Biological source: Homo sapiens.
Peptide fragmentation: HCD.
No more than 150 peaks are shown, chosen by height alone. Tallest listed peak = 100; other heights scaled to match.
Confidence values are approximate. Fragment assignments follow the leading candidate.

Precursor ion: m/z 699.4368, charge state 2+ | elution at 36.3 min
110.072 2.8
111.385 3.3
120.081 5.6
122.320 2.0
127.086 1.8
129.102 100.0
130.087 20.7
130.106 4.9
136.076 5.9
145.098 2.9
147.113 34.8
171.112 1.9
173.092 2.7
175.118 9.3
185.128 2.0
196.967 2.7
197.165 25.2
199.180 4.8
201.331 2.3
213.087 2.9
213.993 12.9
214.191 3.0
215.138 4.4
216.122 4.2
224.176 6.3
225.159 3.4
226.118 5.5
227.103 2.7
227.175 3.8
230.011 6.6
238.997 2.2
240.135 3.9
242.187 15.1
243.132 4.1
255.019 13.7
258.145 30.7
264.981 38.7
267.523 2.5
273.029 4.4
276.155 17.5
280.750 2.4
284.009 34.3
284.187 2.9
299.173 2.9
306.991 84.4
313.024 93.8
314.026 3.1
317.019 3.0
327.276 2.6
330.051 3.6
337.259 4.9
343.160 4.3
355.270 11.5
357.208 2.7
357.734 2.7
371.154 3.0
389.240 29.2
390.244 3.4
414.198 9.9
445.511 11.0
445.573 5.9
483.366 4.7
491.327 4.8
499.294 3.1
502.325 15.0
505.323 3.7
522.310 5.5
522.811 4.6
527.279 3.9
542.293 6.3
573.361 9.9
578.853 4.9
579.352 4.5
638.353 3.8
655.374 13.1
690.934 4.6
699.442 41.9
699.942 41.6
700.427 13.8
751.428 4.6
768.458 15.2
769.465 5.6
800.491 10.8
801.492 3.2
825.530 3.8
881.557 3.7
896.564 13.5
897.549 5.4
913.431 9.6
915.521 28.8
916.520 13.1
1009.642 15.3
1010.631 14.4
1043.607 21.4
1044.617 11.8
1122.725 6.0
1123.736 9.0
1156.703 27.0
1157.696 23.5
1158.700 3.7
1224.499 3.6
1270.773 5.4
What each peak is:
129.10,y1-18
130.09,y1-17
130.11,y1-18 iso1
147.11,y1
214.19,a2
224.18,b2-18
225.16,b2-17
242.19,b2
258.15,y2-18
276.16,y2
299.17,int NLA
327.28,a3
337.26,b3-18
343.16,int DNL
355.27,b3
389.24,y3
390.24,y3 iso1
414.20,int DNLA
483.37,b4
502.33,y4
505.32,b9^2
522.31,y9^2
522.81,y9^2 iso1
573.36,y5
578.85,y10^2
579.35,y10^2 iso1
690.93,precursor-17^2
699.44,precursor^2
699.94,precursor^2 iso1
800.49,y7
801.49,y7 iso1
825.53,b7
896.56,b8
915.52,y8
916.52,y8 iso1
1009.64,b9
1043.61,y9
1044.62,y9 iso1
1122.73,b10
1156.70,y10
Peptide matches:
#1 KILKDNLAILEK (confidence 0.99)
PTMs: none
Matched intensity: 50%
From protein: Calcium-binding protein 39-like (CAB39L, Q9H9S4)
Protein's organism: Homo sapiens
Order not shown by the fragments: K1-I2, N6-L7